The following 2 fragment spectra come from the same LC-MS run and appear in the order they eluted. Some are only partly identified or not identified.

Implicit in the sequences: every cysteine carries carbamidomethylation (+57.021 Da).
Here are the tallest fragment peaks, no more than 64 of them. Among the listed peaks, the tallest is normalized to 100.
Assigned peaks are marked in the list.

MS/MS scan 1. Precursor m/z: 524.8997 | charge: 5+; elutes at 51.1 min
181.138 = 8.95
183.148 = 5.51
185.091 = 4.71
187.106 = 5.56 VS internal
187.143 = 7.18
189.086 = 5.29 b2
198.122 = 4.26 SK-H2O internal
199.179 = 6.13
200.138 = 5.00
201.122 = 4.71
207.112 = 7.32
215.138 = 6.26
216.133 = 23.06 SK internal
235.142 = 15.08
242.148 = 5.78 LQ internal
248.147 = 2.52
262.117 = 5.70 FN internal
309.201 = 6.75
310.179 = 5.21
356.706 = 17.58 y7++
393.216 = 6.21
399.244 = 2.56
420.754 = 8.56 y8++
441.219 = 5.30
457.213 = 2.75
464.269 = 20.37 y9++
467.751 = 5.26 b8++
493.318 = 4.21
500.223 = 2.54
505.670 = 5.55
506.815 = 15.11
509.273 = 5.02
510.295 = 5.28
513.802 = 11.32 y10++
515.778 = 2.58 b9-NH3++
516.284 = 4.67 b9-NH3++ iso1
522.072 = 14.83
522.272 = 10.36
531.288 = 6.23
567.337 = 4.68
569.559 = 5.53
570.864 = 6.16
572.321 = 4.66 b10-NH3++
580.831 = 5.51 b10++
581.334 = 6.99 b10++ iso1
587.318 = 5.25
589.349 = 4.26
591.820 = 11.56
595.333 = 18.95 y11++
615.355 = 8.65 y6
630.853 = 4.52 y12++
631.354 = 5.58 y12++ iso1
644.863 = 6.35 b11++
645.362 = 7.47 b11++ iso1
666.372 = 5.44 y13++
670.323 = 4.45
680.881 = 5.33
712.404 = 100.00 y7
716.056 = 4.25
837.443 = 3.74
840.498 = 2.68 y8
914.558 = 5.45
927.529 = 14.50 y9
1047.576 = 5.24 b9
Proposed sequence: STKKEVFNILQAAYVSKPGAQLAR as its M+1 isotope
Chance of being right: 0.90
Not ruled out: none in contention
Modified residues: none
Formula: C118H195N33O34
Intensity explained: 58%
Bonds covered: 12 of 23
Organism: Homo sapiens

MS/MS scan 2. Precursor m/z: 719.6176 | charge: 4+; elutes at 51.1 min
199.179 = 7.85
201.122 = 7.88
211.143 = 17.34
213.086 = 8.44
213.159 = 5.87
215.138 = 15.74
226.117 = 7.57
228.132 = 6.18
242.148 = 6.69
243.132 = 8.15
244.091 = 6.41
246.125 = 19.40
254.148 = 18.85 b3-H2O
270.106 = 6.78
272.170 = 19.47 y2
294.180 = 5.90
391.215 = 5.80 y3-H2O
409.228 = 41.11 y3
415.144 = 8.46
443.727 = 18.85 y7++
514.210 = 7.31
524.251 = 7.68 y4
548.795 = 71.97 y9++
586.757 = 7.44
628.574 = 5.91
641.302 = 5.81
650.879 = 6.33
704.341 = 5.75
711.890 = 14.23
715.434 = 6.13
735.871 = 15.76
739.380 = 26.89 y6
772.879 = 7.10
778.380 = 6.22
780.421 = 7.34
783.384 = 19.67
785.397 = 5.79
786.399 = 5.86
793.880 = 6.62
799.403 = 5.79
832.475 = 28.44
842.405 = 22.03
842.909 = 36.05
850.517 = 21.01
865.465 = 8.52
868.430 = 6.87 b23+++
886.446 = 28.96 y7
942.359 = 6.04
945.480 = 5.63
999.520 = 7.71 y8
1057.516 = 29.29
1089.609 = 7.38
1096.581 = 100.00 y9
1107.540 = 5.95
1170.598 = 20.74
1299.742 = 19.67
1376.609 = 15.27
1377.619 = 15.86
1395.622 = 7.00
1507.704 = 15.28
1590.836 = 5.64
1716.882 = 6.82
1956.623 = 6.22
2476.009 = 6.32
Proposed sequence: ASISTENFRPNFDVSIPLFSKDHPR as its M+1 isotope
Chance of being right: 0.75
Not ruled out: ASISTEN[Deamidated]FRPNFDVSIPLFSKDHPR - 0.05; ASISTENFRPN[Deamidated]FDVSIPLFSKDHPR - 0.05
Organism: Homo sapiens

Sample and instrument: Origin (species): Homo sapiens. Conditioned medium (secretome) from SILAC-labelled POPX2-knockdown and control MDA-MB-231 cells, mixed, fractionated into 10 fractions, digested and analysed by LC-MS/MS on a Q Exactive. Experimental condition: strain: MDA-MB-231; material: conditioned medium (secretome); method: SILAC, Q Exactive. The proteins underwent trypsin digestion. Fragmentation: HCD.